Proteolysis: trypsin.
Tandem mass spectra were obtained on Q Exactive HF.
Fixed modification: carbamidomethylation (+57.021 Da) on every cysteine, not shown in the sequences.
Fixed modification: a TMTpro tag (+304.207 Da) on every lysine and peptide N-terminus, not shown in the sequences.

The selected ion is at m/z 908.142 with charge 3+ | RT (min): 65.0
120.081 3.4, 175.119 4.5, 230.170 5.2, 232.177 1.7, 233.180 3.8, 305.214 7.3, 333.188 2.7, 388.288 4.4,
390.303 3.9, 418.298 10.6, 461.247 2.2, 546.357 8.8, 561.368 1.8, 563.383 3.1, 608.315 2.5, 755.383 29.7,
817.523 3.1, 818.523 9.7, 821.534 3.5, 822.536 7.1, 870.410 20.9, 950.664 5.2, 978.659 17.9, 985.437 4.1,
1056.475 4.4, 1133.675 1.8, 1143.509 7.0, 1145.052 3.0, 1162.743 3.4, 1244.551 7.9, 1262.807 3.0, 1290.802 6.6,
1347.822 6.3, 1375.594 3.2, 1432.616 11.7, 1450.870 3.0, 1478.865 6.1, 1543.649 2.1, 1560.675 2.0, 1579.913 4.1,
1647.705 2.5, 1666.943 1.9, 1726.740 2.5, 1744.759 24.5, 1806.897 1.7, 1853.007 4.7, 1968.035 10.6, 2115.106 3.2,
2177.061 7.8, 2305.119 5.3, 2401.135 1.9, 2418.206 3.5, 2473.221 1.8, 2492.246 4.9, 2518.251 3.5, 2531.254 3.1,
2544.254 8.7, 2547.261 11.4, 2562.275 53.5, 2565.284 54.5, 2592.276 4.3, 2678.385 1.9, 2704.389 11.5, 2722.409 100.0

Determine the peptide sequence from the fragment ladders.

Precursor neutral mass is 2721.404 Da (m/z 908.142, charge state 3+).

y series, read from the C-terminus, starting from water plus a proton (19.018):
y1 175.119: +156.101 = R
y3 333.188: +158.069 = tentatively A + S, or G + T, order unknown
y4 461.247: +128.059 = Q
y5 608.315: +147.068 = F
y6 755.383: +147.068 = F
y7 870.410: +115.027 = D
y8 985.437: +115.027 = D
y9 1056.475: +71.038 = A
y10 1143.509: +87.034 = S
y11 1244.551: +101.042 = T
y12 1375.594: +131.043 = M
y13 1432.616: +57.022 = G
y14 1560.675: +128.059 = Q
y15 1647.705: +87.030 = S
y16 1744.759: +97.054 = P
y17 2177.061: +432.302 = K(+304.21)
y18 2305.119: +128.058 = Q
Mass difference, last y ion to MH+: 417.29 = L/I with the terminal +304.21

Take a proton (1.007) as the start and read the b series from the N-terminus:
b1 418.298: +417.291 = L/I with the terminal +304.21
b2 546.357: +128.059 = Q
b3 978.659: +432.302 = K(+304.21)
b5 1162.743: +184.084 = tentatively P + S, order unknown
b6 1290.802: +128.059 = Q
b7 1347.822: +57.020 = G
b8 1478.865: +131.043 = M
b9 1579.913: +101.048 = T
b10 1666.943: +87.030 = S
b? 1853.007: +186.064 = tentatively W, or A + D, or E + G, order unknown
b? 1968.035: +115.028 = D
b? 2115.106: +147.071 = F

That gives LQKPSQGMTSADDFFQ[gap 158.069]R; these steps do not settle the rest. L = Leu or Ile.

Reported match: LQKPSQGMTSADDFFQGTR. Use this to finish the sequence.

The gap of 158.069 is GT, calculated 158.069.
Whole peptide: calculated 2721.404 Da, measured 2721.404.

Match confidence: 99%
Ion assignments:
precursor 2722.41
y_6 755.38
y_16 1744.76
y_7 870.41
b_3 978.66
y_13 1432.62
b_13 1968.04
b_1 418.30
b_2 546.36
y_11 1244.55
y_17 2177.06
whole tag 305.21
y_10 1143.51
b_6 1290.80
b_7 1347.82
b_8 1478.87
y_18 2305.12
a_3 950.66
b_12 1853.01
y_1 175.12
y_9 1056.48
b_9 1579.91
y_8 985.44
a_1 390.30
b_5 1162.74
imm(F) 120.08
y_12 1375.59
b_14 2115.11
b_18-NH3 2531.25
a_8 1450.87
a_6 1262.81
y_3 333.19
y_5 608.32
y_16-H2O 1726.74
y_15 1647.71
y_4 461.25
y_14-NH3 1543.65
y_14 1560.68
b_10 1666.94
int. QK 561.37